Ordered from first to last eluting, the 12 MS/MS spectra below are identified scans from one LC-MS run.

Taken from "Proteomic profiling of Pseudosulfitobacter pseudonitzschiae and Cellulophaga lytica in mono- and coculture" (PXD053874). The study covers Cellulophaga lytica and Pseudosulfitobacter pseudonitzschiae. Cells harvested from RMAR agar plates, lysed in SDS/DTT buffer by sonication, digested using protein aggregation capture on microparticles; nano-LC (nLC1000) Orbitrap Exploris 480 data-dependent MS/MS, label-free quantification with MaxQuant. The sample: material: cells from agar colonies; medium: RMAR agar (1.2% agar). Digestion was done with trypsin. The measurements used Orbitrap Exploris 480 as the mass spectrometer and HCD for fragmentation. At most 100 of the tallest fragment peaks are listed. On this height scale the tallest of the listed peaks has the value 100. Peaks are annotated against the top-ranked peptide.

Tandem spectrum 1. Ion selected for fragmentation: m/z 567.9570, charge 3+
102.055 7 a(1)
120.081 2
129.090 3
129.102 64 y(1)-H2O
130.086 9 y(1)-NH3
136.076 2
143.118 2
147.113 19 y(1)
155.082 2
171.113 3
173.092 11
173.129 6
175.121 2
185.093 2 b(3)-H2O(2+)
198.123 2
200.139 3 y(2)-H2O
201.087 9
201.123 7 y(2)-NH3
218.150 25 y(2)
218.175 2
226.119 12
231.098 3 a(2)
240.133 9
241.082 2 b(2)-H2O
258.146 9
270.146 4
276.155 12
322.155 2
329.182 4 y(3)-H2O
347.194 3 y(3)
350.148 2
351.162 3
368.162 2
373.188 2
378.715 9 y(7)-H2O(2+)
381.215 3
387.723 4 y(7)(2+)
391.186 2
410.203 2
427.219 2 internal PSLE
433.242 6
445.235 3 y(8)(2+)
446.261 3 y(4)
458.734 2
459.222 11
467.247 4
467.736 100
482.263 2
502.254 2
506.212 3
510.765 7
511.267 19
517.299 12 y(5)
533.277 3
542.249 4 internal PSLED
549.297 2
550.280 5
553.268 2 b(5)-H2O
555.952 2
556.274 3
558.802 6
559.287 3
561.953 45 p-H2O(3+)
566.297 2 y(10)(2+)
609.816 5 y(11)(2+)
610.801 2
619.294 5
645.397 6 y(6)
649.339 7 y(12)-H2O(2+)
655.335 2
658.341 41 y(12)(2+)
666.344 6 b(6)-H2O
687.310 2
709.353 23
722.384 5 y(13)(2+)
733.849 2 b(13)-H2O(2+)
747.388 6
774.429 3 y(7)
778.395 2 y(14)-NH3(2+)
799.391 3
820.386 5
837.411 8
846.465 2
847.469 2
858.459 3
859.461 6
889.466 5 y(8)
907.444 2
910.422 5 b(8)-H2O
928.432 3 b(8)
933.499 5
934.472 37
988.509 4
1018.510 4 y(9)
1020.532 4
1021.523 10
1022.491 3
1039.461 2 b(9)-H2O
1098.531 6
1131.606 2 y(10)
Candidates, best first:
1) EEKPSLEDEKAVEAK 99%
PTMs: none | Formula: C72H120N18O29 | Calculated monoisotopic mass: 1700.8469 Da | Mass error: +1.4 ppm | Bond coverage: 13 of 14 | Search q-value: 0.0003 | From protein: Periplasmic chaperone PpiD (Celly_0796, F0RCF1) | Position in protein: 245-259 | Peptide ends: one end was not made by the enzyme

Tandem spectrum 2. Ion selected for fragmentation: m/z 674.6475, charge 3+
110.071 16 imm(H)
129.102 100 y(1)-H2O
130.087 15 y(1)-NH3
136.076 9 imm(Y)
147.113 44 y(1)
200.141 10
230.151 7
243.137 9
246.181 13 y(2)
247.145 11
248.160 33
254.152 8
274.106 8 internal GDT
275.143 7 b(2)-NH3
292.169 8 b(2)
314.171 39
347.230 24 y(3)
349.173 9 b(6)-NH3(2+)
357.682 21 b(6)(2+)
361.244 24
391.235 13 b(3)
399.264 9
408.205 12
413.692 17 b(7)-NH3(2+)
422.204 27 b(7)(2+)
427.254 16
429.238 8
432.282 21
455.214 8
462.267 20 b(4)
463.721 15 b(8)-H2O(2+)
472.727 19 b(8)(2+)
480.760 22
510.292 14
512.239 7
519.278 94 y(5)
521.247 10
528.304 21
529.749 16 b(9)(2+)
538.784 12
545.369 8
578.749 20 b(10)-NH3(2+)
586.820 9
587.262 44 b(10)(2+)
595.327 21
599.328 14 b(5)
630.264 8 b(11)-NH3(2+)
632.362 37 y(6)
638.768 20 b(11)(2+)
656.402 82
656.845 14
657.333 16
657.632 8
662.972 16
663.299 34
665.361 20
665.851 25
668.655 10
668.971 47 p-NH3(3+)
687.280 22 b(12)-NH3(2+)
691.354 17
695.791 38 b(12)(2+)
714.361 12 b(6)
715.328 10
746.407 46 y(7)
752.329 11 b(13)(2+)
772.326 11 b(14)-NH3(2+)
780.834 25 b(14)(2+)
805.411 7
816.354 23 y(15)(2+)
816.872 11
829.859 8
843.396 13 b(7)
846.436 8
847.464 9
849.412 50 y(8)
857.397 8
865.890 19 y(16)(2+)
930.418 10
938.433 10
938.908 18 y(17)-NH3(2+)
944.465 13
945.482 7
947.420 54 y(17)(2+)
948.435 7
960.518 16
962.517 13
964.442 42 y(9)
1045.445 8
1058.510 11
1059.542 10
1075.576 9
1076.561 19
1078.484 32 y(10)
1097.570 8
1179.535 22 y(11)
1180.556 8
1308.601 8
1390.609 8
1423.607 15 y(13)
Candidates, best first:
1) KYVAHDETNDCNIGDTVK 90%
From protein: Small ribosomal subunit protein uS17 (rpsQ, F0RF01) | Position in protein: 45-62

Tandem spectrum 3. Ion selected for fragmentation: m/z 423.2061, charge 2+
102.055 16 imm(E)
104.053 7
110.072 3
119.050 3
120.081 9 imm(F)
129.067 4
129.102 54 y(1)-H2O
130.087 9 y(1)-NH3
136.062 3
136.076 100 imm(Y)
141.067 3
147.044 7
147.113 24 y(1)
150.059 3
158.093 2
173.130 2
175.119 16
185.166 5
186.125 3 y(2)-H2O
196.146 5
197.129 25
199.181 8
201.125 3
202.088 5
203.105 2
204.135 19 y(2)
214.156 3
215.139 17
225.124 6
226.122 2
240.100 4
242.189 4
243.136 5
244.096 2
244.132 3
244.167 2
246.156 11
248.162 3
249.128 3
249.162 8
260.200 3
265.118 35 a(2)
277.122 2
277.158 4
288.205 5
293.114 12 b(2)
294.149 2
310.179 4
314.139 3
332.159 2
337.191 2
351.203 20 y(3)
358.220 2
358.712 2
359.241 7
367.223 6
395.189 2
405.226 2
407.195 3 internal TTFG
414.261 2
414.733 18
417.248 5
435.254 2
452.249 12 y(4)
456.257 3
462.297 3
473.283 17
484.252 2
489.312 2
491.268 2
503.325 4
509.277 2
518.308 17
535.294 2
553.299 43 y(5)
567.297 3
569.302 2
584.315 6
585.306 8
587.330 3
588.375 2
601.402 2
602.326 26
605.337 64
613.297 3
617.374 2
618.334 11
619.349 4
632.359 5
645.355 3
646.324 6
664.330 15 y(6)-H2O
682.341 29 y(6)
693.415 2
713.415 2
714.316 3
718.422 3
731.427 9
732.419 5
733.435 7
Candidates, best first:
1) YETTFGK 99%
PTMs: none | Formula: C39H56N8O13 | Calculated monoisotopic mass: 844.3967 Da | Mass error: +1.1 ppm | Bond coverage: 6 of 6 | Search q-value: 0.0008 | From protein: Beta-Ala-His dipeptidase (Celly_1612, F0RA92) | Position in protein: 388-394 | Peptide ends: one end was not made by the enzyme

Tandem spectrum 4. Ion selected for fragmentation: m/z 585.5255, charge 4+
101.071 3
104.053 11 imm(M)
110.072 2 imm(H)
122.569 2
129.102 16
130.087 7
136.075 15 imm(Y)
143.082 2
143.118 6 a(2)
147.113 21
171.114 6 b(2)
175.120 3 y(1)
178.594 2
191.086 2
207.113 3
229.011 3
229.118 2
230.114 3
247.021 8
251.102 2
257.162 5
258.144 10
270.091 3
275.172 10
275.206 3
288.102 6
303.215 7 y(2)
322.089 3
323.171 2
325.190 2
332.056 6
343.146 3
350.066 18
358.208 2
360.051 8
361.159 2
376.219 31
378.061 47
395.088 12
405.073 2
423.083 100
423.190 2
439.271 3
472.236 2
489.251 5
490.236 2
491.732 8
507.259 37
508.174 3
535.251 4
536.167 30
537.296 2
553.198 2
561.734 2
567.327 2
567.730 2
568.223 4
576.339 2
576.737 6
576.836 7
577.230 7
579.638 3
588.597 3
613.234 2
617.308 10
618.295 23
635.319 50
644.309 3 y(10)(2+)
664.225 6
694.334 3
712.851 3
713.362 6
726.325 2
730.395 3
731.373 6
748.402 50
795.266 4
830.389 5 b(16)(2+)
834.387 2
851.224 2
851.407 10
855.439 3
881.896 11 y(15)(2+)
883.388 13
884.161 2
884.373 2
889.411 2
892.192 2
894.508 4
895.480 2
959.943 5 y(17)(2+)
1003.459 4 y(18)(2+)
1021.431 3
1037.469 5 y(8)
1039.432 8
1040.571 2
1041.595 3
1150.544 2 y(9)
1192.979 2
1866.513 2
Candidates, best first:
1) VAYSGVCGTDVHIYHGMMDKR 90%
From protein: L-threonine 3-dehydrogenase (Celly_0408, F0RIB7) | Position in protein: 31-51

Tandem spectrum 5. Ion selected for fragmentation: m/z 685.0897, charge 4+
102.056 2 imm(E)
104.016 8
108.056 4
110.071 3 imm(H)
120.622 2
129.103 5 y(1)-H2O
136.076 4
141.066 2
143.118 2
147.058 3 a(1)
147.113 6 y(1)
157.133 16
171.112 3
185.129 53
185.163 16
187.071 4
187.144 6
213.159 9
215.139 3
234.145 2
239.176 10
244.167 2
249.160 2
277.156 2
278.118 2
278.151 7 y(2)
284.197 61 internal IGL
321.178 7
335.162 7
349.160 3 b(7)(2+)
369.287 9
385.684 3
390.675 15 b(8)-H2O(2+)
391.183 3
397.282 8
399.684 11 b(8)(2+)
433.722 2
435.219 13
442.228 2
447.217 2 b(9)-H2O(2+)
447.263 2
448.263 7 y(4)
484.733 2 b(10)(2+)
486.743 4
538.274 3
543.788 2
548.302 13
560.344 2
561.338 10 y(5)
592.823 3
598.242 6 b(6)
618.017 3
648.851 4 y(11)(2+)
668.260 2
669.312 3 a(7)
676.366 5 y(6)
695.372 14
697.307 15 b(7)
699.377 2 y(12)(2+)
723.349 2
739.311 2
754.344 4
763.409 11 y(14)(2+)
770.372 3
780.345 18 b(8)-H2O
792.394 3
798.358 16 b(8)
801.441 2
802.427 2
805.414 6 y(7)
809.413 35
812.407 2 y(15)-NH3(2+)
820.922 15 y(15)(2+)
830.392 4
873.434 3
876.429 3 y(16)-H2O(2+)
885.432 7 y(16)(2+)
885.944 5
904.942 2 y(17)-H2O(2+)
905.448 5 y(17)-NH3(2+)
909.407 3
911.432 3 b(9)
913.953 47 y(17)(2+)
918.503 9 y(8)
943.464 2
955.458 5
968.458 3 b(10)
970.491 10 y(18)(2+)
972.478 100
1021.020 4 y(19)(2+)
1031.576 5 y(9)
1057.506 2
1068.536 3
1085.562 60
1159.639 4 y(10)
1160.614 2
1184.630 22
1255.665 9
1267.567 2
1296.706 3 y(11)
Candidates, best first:
1) C[+71.0371]ASHAGVTLGEDGATHQILEDIGLMK 90%
From protein: 1-deoxy-D-xylulose-5-phosphate synthase (Celly_0399, F0RIA8) | Position in protein: 109-134

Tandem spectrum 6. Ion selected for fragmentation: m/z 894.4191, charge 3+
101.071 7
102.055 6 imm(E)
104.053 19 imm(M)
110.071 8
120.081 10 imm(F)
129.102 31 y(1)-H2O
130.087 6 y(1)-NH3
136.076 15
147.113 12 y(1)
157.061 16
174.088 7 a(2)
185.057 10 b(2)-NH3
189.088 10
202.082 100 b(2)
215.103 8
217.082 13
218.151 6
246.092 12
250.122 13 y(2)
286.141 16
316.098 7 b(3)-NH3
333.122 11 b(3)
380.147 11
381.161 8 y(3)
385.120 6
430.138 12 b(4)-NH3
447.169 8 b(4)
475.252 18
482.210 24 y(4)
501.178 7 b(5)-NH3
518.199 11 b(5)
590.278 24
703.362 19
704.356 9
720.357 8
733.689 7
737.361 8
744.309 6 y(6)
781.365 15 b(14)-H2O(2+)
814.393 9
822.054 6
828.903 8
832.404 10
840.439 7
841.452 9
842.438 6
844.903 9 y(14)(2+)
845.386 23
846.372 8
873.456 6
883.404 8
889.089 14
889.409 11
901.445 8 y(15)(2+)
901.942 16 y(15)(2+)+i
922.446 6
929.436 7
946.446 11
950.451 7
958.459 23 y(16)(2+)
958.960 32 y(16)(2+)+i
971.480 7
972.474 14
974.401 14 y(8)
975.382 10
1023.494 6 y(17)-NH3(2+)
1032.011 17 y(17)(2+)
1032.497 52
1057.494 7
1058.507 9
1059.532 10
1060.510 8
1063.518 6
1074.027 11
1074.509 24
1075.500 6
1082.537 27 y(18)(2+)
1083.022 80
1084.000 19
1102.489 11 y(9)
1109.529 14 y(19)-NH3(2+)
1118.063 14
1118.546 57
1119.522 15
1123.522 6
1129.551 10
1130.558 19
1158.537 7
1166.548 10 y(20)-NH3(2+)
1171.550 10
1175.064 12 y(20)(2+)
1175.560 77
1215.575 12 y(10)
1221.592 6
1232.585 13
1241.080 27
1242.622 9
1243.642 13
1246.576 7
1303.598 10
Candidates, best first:
1) SNMNATFNLTDEKLKETFDTMCK 90%
From protein: Phosphoserine aminotransferase (serC, F0RCS5) | Position in protein: 289-311

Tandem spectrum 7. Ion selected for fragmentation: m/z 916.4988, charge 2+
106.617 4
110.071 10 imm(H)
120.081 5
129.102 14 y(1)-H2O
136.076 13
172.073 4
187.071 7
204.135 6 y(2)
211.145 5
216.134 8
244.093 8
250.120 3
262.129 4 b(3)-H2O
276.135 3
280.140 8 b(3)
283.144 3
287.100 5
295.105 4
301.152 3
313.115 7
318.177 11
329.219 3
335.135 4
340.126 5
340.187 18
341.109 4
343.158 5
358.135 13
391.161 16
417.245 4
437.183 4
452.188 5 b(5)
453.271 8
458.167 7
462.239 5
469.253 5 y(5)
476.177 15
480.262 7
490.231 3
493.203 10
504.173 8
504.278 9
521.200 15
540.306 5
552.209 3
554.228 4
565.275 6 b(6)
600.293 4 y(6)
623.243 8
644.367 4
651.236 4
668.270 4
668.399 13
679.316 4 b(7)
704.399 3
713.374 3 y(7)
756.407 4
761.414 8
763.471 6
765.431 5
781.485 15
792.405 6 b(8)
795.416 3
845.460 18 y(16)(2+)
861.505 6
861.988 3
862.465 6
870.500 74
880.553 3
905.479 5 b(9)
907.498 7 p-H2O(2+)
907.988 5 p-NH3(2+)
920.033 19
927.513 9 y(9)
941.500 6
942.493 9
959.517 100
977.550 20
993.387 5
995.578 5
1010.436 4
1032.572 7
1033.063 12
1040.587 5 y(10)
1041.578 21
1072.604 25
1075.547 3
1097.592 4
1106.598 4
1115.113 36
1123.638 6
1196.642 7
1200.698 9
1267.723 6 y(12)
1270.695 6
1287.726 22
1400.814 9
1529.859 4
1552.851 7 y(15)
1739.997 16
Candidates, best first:
1) AAHGDINLITLLMGAHGK 90%
PTMs: none | Formula: C80H134N24O23S | Calculated monoisotopic mass: 1830.9774 Da | Mass error: +3.1 ppm | Bond coverage: 11 of 17 | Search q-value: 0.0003 | From protein: 2OG-Fe(II) oxygenase (Celly_2923, F0RC76) | Position in protein: 192-209 | Peptide ends: one end was not made by the enzyme

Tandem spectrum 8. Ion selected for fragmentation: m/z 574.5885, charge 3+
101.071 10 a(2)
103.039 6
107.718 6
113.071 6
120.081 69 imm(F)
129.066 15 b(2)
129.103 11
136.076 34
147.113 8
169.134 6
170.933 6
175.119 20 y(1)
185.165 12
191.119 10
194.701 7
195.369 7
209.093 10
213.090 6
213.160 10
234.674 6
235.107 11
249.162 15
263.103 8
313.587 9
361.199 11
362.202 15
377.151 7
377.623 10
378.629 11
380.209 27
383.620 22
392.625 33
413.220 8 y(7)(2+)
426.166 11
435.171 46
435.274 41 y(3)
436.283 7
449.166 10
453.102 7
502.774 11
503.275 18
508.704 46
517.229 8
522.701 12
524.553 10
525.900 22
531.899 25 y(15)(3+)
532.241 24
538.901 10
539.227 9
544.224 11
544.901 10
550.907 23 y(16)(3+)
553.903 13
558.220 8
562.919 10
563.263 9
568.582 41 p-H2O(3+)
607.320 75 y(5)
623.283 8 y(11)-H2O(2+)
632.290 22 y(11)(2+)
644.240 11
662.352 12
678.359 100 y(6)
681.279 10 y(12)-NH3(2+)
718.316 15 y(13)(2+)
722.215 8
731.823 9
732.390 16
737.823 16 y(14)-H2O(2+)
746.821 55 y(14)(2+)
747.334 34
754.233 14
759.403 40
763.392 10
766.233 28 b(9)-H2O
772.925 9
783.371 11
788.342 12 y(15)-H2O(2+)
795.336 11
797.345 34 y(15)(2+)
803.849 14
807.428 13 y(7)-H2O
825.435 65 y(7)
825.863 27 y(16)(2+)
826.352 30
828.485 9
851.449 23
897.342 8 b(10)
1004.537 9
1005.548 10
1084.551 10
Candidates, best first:
1) AGTGGDEASIFAGDLFR and a calcium ion in place of two protons (+37.947 Da), position not fixed by the fragments 90%
From protein: Peptide chain release factor 1 (prfA, F0RI97) | Position in protein: 116-132

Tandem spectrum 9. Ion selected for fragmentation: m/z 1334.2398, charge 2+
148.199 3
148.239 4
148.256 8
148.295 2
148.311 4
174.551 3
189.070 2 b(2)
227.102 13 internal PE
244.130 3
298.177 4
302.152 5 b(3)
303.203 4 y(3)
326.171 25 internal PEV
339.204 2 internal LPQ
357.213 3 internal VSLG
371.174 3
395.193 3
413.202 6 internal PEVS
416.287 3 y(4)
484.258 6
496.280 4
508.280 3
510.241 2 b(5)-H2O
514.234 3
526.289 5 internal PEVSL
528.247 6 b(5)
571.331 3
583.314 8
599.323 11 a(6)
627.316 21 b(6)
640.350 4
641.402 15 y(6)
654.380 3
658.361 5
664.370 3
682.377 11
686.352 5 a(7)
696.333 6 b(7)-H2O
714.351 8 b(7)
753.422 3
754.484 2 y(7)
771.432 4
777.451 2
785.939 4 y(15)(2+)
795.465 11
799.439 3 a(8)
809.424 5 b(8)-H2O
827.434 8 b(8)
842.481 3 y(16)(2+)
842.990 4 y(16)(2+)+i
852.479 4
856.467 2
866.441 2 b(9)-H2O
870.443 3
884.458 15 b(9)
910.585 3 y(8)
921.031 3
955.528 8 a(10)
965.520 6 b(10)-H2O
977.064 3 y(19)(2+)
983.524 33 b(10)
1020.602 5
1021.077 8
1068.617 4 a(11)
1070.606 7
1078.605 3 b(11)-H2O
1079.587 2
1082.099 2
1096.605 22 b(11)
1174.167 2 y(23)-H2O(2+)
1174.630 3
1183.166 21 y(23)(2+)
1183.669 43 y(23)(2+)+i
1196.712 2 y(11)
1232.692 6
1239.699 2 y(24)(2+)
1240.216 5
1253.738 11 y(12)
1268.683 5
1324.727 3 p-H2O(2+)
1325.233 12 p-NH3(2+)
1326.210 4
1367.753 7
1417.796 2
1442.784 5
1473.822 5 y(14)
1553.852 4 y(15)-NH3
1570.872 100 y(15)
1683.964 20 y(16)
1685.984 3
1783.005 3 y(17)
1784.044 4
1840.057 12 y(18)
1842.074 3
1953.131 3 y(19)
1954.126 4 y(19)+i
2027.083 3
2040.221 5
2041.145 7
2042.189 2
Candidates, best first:
1) MGLPEVSLGVIPGYGGTQRLPQLVGK picked at isotope +1 99%
PTMs: none | Formula: C120H200N32O34S | Calculated monoisotopic mass: 2665.4625 Da | Bond coverage: 17 of 25 | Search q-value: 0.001 | From protein: Enoyl-CoA hydratase (Celly_1624, F0RAA4) | Position in protein: 131-156

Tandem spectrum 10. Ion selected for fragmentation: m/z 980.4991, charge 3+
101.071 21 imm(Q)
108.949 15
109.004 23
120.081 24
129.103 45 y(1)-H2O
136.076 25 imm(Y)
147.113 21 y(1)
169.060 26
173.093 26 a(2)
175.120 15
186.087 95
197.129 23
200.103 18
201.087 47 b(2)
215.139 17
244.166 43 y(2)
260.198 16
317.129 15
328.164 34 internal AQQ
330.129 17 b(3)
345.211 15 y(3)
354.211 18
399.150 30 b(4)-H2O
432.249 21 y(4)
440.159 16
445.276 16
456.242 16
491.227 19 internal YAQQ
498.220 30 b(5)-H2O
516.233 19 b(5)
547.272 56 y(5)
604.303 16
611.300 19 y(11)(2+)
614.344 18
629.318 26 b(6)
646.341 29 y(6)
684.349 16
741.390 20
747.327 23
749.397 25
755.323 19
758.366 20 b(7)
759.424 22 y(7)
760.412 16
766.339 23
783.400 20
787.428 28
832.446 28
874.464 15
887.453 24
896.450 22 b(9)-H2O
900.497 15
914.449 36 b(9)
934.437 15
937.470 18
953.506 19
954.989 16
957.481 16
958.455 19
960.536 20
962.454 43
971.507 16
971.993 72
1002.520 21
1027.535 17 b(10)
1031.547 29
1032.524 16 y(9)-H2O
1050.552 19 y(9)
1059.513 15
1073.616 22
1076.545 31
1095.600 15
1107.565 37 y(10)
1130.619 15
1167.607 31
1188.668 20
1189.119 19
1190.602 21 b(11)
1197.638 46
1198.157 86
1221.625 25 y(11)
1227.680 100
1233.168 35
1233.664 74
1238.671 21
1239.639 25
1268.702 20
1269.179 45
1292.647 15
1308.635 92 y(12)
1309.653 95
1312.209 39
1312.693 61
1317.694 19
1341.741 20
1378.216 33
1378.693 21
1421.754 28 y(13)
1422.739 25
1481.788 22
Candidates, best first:
1) AEESVLEGVLYAQQISNGYQLVDSTPK picked at isotope +1 98%
PTMs: none | Formula: C129H204N32O46 | Calculated monoisotopic mass: 2937.4607 Da | Bond coverage: 20 of 26 | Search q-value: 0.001 | From protein: Secreted protein (Celly_2131, F0REX7) | Position in protein: 173-199

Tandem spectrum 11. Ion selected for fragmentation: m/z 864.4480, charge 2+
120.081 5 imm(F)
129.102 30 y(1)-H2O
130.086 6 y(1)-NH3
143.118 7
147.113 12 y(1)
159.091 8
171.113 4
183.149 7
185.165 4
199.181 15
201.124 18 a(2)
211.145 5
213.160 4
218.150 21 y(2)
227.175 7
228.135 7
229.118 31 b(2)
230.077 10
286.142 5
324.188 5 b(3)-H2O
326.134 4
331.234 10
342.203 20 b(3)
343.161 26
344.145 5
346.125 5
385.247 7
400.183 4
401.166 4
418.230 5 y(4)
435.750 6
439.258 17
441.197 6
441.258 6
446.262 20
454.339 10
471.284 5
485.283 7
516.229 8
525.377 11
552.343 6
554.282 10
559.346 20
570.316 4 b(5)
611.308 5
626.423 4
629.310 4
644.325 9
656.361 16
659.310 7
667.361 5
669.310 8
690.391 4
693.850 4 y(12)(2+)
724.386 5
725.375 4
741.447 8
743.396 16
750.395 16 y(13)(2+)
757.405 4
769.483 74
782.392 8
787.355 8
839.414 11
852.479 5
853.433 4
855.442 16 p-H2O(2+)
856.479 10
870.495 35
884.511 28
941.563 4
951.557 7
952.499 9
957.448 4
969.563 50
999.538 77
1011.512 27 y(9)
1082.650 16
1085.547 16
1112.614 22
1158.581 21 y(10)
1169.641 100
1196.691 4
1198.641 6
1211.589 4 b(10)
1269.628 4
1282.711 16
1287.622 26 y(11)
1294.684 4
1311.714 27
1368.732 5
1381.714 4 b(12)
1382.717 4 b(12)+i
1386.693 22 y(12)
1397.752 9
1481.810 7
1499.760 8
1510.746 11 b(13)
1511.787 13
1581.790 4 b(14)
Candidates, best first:
1) EVIVEFPFEVVAEAK with a sodium ion in place of a proton (+21.982 Da) (unlocalised) 90%
From protein: Large ribosomal subunit protein bL9 (rplI, F0RHN5) | Position in protein: 136-150

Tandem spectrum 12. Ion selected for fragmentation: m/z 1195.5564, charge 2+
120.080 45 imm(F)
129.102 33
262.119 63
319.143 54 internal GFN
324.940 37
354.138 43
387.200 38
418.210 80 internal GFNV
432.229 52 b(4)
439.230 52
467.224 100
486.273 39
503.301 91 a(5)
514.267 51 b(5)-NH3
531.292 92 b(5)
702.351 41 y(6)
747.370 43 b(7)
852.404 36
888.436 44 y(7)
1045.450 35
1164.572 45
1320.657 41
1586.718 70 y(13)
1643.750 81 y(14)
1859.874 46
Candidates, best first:
1) IGFNVSEGPEIEDDWHNFTAL 90%
PTMs: none | Formula: C108H152N26O36 | Calculated monoisotopic mass: 2389.0863 Da | Mass error: +5.0 ppm | Bond coverage: 6 of 20 | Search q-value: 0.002 | From protein: Phenylalanine--tRNA ligase alpha subunit (pheS, F0RFN1) | Position in protein: 128-148 | Peptide ends: one end was not made by the enzyme